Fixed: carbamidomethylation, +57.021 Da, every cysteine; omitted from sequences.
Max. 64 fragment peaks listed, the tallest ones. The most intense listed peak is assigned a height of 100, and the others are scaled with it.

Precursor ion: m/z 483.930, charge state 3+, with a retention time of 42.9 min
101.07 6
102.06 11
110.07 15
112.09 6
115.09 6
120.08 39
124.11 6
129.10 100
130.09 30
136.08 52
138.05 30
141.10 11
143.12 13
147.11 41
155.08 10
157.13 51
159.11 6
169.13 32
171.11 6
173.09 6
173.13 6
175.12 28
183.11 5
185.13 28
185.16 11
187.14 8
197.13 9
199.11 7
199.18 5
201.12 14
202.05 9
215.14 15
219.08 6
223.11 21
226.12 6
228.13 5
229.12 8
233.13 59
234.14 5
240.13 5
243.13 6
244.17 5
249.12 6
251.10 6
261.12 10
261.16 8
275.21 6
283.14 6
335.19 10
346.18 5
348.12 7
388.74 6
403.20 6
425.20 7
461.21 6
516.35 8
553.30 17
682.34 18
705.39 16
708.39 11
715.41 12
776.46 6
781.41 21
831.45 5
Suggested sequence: AM(+15.99)ELVNPYAAVKK (99%)
Modified residues: oxidation on M2 | Formula: C65H108N16O19S | Calculated monoisotopic mass: 1448.7697 Da | Intensity explained: 30% | Source protein: Large ribosomal subunit protein uL4 C-terminal domain-containing protein (PANT1444_LOCUS7470, A0A7S0EDW9) | Precursor neutral mass: 1448.768 Da | Order not fixed by the main ion series: A1-M2, V5-N6, P7-Y8, A9-V11
Annotated peaks:
101.07 6 ?
102.06 11 E immonium
110.07 15 ?
112.09 6 ?
115.09 6 ?
120.08 39 ?
124.11 6 ?
129.10 100 y1-H2O+
130.09 30 y1-NH3+
136.08 52 Y immonium
138.05 30 ?
141.10 11 ?
143.12 13 ?
147.11 41 y1+
155.08 10 b2-CH4SO+
157.13 51 ?
159.11 6 ?
169.13 32 ?
171.11 6 ?
173.09 6 ?
173.13 6 ?
175.12 28 ?
183.11 5 ?
185.13 28 ?
185.16 11 ?
187.14 8 ?
197.13 9 ?
199.11 7 ?
199.18 5 ?
201.12 14 ?
202.05 9 ?
215.14 15 ?
219.08 6 b2+
223.11 21 ?
226.12 6 ?
228.13 5 ?
229.12 8 ?
233.13 59 ?
234.14 5 ?
240.13 5 ?
243.13 6 ?
244.17 5 ?
249.12 6 ?
251.10 6 ?
261.12 10 ?
261.16 8 ?
275.21 6 y2+
283.14 6 ?
335.19 10 ?
346.18 5 ?
348.12 7 b3+
388.74 6 y7++
403.20 6 ?
425.20 7 ?
461.21 6 b4+
516.35 8 y5+
553.30 17 ?
682.34 18 ?
705.39 16 ?
708.39 11 ?
715.41 12 ?
776.46 6 ?
781.41 21 ?
831.45 5 ?

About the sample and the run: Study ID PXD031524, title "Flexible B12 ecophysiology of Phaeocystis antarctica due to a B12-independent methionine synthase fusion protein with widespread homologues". Organism(s): Phaeocystis antarctica. The protease used was trypsin. The measurements were made on Q Exactive.